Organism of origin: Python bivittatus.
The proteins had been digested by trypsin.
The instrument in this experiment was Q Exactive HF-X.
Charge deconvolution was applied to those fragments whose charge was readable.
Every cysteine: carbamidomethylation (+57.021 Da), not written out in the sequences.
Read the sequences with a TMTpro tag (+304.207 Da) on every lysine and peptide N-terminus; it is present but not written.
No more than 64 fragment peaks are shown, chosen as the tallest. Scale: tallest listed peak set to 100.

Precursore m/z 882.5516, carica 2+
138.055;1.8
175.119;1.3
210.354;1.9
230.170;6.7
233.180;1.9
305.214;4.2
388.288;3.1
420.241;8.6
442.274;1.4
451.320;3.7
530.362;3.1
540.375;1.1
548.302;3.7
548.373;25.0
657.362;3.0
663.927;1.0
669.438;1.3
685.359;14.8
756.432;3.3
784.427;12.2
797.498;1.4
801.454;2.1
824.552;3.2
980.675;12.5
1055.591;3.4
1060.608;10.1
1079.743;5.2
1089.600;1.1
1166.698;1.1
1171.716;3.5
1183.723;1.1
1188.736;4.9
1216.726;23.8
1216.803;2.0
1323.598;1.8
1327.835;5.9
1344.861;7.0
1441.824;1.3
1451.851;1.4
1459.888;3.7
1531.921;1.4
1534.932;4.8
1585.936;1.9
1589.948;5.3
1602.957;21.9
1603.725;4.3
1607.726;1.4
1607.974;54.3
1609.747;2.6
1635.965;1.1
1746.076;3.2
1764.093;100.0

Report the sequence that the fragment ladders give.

With m/z 882.5516 and charge 2+, the precursor has a neutral mass of 1763.089 Da.

y ladder as read from the C-terminus, with water plus a proton (19.018) as the base:
y1 451.320: +432.302 = K(+304.21)
y2 548.373: +97.053 = P
y3 980.675: +432.302 = K(+304.21)
y4 1079.743: +99.068 = V
y5 1216.803: +137.060 = H
y6 1344.861: +128.058 = Q
End of the y ladder to MH+: 419.23 = D with the terminal +304.21

With a proton (1.007) as the starting point, the b ladder from the N-terminus reads:
b1 420.241: +419.234 = D with the terminal +304.21
b2 548.302: +128.061 = Q
b3 685.359: +137.057 = H
b4 784.427: +99.068 = V
b5 1216.726: +432.299 = K(+304.21)
Taking water and the last b ion from MH+ leaves 529.36 = possibly K(+304.21) + P

Matched to DQHVKPK, 1763.088 Da calc.

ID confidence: 99%
What each peak is: 305.214 -> intact tag; 420.241 -> b1; 451.320 -> y1; 530.362 -> y2-H2O; 540.375 -> y4^2+; 548.302 -> b2; 548.373 -> y2; 657.362 -> a3; 669.438 -> int(HVK); 685.359 -> b3; 756.432 -> a4; 784.427 -> b4; 797.498 -> int(QHVK); 980.675 -> y3; 1079.743 -> y4; 1188.736 -> a5; 1216.726 -> b5; 1216.803 -> y5; 1327.835 -> y6-NH3; 1344.861 -> y6; 1764.093 -> p